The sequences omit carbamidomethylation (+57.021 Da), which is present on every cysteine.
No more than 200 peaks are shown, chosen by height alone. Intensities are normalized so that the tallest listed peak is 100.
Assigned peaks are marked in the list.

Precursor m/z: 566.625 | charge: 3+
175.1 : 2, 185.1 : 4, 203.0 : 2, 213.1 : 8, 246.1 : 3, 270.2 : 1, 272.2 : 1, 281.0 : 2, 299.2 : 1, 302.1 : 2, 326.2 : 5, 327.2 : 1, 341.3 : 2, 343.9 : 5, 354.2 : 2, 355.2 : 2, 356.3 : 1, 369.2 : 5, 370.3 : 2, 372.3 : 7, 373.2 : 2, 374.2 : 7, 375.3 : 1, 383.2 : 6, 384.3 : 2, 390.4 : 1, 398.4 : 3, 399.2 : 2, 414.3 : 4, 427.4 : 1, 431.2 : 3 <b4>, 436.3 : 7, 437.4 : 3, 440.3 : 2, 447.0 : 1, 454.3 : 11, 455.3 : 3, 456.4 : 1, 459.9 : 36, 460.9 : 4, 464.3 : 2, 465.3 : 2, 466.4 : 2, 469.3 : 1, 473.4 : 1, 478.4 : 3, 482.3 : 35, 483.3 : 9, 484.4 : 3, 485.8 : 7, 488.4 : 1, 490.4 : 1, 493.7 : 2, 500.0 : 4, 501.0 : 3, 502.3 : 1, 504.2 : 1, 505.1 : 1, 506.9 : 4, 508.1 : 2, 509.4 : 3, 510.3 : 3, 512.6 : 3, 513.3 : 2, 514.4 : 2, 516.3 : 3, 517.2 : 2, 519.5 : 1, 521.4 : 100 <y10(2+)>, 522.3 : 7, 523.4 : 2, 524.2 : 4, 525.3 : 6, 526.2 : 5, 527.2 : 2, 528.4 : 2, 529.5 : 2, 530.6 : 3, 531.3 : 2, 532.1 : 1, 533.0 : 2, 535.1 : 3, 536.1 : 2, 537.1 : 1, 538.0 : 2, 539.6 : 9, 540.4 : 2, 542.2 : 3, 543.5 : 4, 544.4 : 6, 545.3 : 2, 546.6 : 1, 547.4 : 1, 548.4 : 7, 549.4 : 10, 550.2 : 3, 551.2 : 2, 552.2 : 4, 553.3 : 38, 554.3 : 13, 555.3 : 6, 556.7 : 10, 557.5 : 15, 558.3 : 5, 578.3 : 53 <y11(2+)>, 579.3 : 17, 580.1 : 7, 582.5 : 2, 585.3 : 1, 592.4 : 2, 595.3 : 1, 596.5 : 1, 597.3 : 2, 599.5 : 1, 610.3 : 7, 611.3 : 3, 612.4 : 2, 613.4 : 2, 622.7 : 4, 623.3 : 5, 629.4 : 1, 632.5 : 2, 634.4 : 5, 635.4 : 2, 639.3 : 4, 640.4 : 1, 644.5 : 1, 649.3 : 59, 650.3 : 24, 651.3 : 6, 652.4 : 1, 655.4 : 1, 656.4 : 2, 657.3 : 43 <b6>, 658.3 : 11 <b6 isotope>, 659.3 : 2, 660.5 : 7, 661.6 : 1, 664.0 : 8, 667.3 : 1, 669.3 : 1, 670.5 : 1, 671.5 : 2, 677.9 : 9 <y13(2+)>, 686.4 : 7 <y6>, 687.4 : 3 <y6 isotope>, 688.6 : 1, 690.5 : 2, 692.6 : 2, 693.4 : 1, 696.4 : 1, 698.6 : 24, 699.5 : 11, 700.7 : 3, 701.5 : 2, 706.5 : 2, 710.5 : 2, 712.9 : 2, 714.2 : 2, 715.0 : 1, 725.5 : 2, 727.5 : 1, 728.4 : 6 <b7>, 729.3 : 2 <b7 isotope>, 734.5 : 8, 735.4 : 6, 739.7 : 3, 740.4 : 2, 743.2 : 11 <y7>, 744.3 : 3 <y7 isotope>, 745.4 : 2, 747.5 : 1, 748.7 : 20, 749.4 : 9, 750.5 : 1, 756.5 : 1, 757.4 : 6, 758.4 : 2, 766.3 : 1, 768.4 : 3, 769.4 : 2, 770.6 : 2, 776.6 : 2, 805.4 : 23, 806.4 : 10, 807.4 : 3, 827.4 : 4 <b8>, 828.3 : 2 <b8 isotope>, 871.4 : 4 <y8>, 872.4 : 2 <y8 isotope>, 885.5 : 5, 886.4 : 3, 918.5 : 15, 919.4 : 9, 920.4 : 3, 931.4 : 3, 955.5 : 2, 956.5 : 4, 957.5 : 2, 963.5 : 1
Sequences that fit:
1) DDLSLIAVQGPNAQEK, 0.99
Mods: none
Formula: C72H120N20O27
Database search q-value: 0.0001
Observed mass: 1696.853 Da
Order not shown by the fragments: D1-L3, P11-K16

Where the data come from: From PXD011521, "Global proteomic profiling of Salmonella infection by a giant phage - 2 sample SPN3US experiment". Peptides were produced with trypsin as the protease. MS used: LTQ Orbitrap Velos. Low-resolution MS/MS; allow 0.5 m/z on fragment masses.